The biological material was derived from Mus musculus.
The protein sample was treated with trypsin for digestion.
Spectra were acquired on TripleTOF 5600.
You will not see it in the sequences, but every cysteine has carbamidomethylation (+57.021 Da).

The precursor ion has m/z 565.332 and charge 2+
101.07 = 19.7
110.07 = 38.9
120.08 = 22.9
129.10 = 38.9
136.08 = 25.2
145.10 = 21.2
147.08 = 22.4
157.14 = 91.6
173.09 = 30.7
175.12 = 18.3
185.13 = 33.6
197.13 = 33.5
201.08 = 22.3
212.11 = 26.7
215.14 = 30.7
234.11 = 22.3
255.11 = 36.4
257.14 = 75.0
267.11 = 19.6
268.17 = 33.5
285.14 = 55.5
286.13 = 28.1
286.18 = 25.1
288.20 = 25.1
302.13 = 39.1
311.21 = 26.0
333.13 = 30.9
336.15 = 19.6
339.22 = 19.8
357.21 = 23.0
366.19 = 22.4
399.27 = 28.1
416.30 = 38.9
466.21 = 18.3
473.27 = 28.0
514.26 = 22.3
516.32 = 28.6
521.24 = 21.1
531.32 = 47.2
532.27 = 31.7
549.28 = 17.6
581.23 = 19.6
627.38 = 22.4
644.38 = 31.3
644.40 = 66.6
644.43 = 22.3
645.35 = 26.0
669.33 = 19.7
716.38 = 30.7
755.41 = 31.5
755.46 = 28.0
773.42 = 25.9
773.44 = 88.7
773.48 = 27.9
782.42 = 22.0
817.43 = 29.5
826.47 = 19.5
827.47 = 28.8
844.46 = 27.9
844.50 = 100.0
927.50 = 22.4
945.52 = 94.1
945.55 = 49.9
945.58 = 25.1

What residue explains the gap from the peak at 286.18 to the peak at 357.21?
Peak-to-peak difference 71.03; matches alanine (A), residue mass 71.04.

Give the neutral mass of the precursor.
1128.649 Da; that is (m/z − 1.00728) times 2.

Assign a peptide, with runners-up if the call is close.
ALTAEIDRLK (confidence 99%)

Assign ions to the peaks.
129.10 y1-H2O+, 157.14 a2+, 185.13 b2+, 268.17 b3-H2O+, 286.18 b3+, 302.13 TAE internal, 357.21 b4+, 399.27 y3-NH3+, 416.30 y3+, 473.27 y8++, 514.26 EIDR internal, 531.32 y4+, 627.38 y5-NH3+, 644.40 y5+, 755.46 y6-H2O+, 773.44 y6+, 826.47 y7-H2O+, 827.47 y7-NH3+, 844.50 y7+, 927.50 y8-H2O+, 945.52 y8+